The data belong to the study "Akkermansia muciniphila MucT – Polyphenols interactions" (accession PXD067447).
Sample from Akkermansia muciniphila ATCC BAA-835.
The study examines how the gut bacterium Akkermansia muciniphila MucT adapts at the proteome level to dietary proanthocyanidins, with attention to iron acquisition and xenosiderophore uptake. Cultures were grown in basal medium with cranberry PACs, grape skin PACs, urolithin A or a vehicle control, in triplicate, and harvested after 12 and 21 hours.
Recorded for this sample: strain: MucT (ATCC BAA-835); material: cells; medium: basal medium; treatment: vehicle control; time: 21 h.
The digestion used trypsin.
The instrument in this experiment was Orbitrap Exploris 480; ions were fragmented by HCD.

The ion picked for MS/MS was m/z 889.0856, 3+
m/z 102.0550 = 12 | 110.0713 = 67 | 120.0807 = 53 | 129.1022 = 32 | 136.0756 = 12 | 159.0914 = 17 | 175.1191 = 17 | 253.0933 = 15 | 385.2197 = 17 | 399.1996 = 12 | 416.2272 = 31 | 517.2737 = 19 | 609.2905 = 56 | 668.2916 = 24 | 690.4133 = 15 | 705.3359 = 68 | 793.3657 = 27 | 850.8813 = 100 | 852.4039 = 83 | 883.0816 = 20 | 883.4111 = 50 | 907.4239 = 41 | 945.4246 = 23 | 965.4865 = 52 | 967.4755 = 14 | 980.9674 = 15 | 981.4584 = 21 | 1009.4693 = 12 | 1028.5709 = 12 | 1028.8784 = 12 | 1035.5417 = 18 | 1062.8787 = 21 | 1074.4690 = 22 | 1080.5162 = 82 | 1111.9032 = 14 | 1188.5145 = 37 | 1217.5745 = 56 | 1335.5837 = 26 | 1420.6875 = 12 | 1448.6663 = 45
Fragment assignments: {"y1 +R": 175.1191, "y4 +PGS": 416.2272, "y5 +T": 517.2737, "y7 +GM": 705.3359, "y8 +F": 852.4039, "y9 +L": 965.4865, "y10 +D": 1080.5162, "y11 +H": 1217.5745, "y11++": 609.2905, "b3 +RLD": 385.2197, "b8": 945.4246, "b9 +E": 1074.4690, "b10 +N": 1188.5145, "b11 +F": 1335.5837, "b11++": 668.2916, "b12 +L": 1448.6663, "b13++ +H": 793.3657, "b14++ +D": 850.8813, "b15++ +L": 907.4239, "b17++ +FG": 1009.4693, "y4-NH3": 399.1996, "prec-H2O+++": 883.0816, "prec-NH3+++": 883.4111, "internal-HD": 253.0933, "immonium E": 102.0550, "immonium H": 110.0713, "immonium F": 120.0807}
Assignment: RLDENTSEENFLHDLFGMTPGSR, 99%
Mods: none | Molecular formula: C113H173N33O40S | Monoisotopic mass: 2664.2238 Da | Precursor mass error: +4.2 ppm | Intensity explained: 83% | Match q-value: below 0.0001 | Protein's organism: Akkermansia muciniphila | Precursor neutral mass: 2664.235 Da | Order not shown by the fragments: R1-D3, E4-E8, P20-S22